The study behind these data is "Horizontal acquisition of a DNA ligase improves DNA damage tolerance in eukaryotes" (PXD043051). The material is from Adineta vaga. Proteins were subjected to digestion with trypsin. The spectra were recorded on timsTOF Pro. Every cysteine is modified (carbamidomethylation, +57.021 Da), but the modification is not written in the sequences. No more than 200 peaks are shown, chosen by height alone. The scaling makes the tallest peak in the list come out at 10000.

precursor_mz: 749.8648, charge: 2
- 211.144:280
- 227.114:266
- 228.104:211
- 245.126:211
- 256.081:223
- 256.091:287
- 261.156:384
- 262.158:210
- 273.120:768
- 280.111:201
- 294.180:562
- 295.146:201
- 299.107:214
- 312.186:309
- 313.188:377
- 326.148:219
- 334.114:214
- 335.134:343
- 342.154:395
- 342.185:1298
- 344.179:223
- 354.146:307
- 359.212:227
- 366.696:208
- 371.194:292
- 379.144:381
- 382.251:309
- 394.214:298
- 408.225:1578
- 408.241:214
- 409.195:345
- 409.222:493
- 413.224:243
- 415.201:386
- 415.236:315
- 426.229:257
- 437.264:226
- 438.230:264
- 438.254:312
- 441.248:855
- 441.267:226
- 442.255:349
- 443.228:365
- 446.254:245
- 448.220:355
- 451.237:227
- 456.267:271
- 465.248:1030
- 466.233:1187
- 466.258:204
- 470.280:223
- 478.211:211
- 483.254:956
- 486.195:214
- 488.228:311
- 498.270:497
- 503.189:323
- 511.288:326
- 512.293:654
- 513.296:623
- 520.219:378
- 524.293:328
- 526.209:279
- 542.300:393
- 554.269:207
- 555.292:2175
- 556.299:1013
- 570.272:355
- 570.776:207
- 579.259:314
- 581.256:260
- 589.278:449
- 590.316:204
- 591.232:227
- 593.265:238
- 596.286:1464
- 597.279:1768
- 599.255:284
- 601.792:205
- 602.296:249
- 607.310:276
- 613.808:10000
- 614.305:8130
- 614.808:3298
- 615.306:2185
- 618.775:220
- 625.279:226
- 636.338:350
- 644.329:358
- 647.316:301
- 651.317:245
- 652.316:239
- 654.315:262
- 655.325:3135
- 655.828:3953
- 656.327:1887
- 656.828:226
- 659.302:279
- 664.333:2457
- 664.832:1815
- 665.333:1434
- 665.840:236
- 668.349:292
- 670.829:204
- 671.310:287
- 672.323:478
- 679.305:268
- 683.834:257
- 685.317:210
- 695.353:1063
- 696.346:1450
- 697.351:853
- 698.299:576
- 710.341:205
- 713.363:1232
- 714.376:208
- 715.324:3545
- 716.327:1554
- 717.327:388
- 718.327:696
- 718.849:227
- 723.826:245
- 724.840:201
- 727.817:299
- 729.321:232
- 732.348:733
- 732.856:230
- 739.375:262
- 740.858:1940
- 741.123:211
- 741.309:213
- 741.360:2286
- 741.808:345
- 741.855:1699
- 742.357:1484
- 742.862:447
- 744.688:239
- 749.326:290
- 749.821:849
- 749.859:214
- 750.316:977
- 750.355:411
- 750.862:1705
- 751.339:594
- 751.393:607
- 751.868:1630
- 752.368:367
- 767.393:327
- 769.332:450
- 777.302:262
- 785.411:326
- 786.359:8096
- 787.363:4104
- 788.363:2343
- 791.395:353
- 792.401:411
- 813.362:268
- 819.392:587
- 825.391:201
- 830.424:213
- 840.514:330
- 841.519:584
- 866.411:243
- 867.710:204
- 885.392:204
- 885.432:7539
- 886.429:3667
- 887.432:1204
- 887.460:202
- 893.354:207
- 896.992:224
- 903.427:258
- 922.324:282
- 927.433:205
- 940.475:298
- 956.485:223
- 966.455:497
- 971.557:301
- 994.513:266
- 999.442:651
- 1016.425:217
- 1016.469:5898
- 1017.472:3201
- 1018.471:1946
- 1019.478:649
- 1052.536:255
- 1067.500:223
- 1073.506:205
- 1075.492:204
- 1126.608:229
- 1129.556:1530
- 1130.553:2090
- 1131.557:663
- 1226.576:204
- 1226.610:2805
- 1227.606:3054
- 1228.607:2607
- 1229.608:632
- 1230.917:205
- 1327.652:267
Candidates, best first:
  GNTPLMVACFFNK (secure, 99%)
Modified residues: only the fixed ones
Elemental formula: C67H103N17O18S2
Calculated monoisotopic mass: 1497.7108 Da
Precursor mass error: +2.8 ppm
Explained intensity: 71%
Annotated peaks:
613.81  y10++
614.31  y10++ 13C
786.36  y6+
885.43  y7+
1016.47  y8+
787.36  y6+ 13C
655.83  y11-H2O++ 13C
886.43  y7+ 13C
715.32  y5+
614.81  y10++ 13C2
1017.47  y8+ 13C
655.33  y11-H2O++
1227.61  y10+ 13C
1226.61  y10+
1228.61  y10+ 13C2
664.33  y11++
788.36  y6+ 13C2
741.36  parent-H2O++ 13C
615.31  y10++ 13C3
555.29  y4+
1130.55  y9+ 13C
1018.47  y8+ 13C2
740.86  parent-H2O++
656.33  y11-H2O++ 13C2
664.83  y11++ 13C
408.23  y3+
716.33  y5+ 13C
1129.56  y9+
596.29  b6-H2O+
696.35  b7-NH3+
665.33  y11++ 13C2
342.19  PLM internal
713.36  b7+
887.43  y7+ 13C2
466.23  b5-NH3+
695.35  b7-H2O+
465.25  b5-H2O+
556.30  y4+ 13C
483.25  b5+
697.35  b7-NH3+ 13C
273.12  b3+
1131.56  y9+ 13C2
512.29  PLMVA internal
999.44  y8-NH3+
1019.48  y8+ 13C3
1229.61  y10+ 13C3
698.30  y5-NH3+
672.32  PLMVAC internal
769.33  y6-NH3+
717.33  y5+ 13C2
261.16  y2+
379.14  ACF internal
415.24  LMVA internal
256.09  b3-NH3+
211.14  PL internal
526.21  ACFF internal
1327.65  y11+
665.84  y11++ 13C3
656.83  y11-H2O++ 13C3
749.86  parent++
245.13  a3+
478.21  VACF internal
295.15  FF internal